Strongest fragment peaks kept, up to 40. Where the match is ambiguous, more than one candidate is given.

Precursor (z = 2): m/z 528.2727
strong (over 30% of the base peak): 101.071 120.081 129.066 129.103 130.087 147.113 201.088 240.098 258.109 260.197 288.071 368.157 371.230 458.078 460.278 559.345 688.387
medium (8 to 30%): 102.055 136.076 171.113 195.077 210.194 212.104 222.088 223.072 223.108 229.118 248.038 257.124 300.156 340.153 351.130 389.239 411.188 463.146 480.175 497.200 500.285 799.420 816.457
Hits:
  (pyro)-QQQEVAELK	99%
Formula: C45H74N12O17; Monoisotopic mass: 1054.5295 Da; Intensity explained: 74%; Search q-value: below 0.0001; Protein match: Uncharacterized ABC transporter ATP-binding protein YfmM (yfmM, O34512); Position in protein: 265-273; Taxon: Bacillus subtilis; Residues the ladder does not order: Q1-Q2
Explained peaks:
147.113,y1+
260.197,y2+
389.239,y3+
460.278,y4+
559.345,y5+
688.387,y6+
240.098,b2+
368.157,b3+
497.200,b4+
129.103,y1-H2O+
130.087,y1-NH3+
371.230,y3-H2O+
799.420,y7-NH3+
222.088,b2-H2O+
223.072,b2-NH3+
351.130,b3-NH3+
480.175,b4-NH3+
212.104,a2+
171.113,int VA
201.088,int AE
229.118,int EV
257.124,int QQ
258.109,int QE
300.156,int EVA
101.071,imm. Q
102.055,imm. E

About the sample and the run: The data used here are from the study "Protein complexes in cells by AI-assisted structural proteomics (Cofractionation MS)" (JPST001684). The sample originates from Bacillus subtilis subsp. subtilis str. 168. Conditions of this sample: strain: 168. Cleaved with trypsin. For these measurements the instrument was Q Exactive.